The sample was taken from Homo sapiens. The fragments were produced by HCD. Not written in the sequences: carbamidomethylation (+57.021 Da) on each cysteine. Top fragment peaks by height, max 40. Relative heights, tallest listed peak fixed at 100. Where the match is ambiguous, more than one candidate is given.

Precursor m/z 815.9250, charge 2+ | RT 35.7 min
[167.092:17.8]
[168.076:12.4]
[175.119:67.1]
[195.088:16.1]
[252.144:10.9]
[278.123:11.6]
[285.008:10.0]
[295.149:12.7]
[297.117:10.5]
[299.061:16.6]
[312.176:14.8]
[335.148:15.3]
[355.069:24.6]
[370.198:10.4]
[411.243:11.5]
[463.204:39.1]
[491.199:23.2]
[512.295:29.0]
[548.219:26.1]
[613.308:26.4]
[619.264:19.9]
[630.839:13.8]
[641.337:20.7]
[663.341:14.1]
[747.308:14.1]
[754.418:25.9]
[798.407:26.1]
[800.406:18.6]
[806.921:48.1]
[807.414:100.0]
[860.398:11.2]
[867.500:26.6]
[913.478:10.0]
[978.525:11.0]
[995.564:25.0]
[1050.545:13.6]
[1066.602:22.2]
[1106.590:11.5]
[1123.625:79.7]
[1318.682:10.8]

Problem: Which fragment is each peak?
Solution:
m/z 175.12: y1
m/z 312.18: y2
m/z 411.24: y3
m/z 512.30: y4
m/z 641.34: y5
m/z 754.42: y6
m/z 867.50: y7
m/z 995.56: y8
m/z 1066.60: y9
m/z 1123.63: y10
m/z 630.84: y11++
m/z 295.15: y2-NH3
m/z 1106.59: y10-NH3
m/z 168.08: b2-H2O
m/z 297.12: b3-NH3
m/z 491.20: b5-NH3
m/z 548.22: b6-NH3
m/z 619.26: b7-NH3
m/z 747.31: b8-NH3
m/z 860.40: b9-NH3
m/z 806.92: prec-H2O++
m/z 807.41: prec-NH3++
m/z 167.09: int(GH-CO)
m/z 195.09: int(GH)

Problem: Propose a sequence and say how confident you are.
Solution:
1. QGQGHGAQLLETVHR (high)

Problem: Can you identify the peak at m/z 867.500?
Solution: m/z 867.500 = y7; the last 7 residues (LLETVHR), charge 1+.

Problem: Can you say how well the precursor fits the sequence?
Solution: Computed m/z 815.9241, giving +1.2 ppm error.

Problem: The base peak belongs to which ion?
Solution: The ion prec-NH3++ accounts for m/z 807.414: the whole peptide after loss of ammonia.